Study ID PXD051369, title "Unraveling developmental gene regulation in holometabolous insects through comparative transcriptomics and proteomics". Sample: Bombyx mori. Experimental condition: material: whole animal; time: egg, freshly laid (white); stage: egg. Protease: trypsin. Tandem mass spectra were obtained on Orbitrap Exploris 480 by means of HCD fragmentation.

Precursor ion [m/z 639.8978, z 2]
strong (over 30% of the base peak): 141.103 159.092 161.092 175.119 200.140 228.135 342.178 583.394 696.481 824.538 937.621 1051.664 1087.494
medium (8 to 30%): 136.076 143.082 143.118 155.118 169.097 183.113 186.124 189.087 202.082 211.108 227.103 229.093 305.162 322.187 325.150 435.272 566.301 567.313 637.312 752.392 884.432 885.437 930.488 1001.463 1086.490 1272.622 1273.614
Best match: NLNIQIPVIVR
Conf.: 0.99
Modified residues: none
Chemical formula: C58H103N17O15
Monoisotopic mass: 1277.7820 Da
Precursor error: -0.7 ppm
Share of listed intensity explained: 48%
Cleavages seen: 6 of 10
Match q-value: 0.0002
Residues whose order the peaks leave open: N1-L2, P7-V10
Identified fragments: 175.119 y1 | 583.394 y5 | 696.481 y6 | 824.538 y7 | 937.621 y8 | 1051.664 y9 | 228.135 b2 | 342.178 b3 | 211.108 b2-NH3 | 325.150 b3-NH3 | 200.140 a2